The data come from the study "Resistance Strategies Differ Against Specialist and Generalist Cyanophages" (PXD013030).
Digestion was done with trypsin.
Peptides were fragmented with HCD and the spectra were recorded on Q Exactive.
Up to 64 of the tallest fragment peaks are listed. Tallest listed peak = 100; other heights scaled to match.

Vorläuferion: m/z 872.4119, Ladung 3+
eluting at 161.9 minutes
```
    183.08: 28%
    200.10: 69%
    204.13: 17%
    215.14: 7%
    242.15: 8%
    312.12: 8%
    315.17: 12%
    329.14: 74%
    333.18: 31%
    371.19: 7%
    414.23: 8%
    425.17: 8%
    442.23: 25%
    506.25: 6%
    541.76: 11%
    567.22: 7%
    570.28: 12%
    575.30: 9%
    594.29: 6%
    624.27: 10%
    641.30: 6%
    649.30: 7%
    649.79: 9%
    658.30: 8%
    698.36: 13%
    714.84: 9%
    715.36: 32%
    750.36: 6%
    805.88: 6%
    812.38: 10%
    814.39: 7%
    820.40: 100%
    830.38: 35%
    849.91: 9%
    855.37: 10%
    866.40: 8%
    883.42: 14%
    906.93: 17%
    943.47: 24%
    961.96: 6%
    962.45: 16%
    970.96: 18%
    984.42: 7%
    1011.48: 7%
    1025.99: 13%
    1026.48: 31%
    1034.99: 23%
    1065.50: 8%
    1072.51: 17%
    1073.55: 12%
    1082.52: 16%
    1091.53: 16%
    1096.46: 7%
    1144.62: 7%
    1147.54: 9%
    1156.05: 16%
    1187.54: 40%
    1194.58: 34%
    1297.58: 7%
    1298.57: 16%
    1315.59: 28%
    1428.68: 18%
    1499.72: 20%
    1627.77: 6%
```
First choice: no peptide assigned